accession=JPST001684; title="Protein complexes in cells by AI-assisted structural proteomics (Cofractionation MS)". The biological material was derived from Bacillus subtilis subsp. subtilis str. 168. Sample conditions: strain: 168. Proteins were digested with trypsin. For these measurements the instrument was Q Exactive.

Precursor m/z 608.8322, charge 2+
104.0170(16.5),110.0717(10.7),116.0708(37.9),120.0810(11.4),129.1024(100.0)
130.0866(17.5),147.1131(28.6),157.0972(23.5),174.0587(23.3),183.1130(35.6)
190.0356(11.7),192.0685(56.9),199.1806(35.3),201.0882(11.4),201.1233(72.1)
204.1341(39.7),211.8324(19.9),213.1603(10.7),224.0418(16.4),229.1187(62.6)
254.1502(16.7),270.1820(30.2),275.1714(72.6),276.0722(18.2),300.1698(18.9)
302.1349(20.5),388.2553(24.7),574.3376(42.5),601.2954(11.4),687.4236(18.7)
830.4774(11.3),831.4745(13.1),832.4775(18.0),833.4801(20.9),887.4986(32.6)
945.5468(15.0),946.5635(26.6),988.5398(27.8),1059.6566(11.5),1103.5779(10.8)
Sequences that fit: {"LDTGE(me)IWIAGK": "90%"}
Mods: methylation on E5
Chemical formula: C56H89N13O17
Backbone bonds with an ion: 10 of 10
Species: Bacillus subtilis
What each peak is: 129.10 -> y1-H2O, 130.09 -> y1-NH3, 147.11 -> y1, 201.09 -> internal GE(me), 201.12 -> a2, 204.13 -> y2, 229.12 -> b2, 275.17 -> y3, 300.17 -> internal IW, 302.13 -> internal TGE(me), 388.26 -> y4, 574.34 -> y5, 687.42 -> y6, 830.48 -> y7, 887.50 -> y8, 988.54 -> y9, 1103.58 -> y10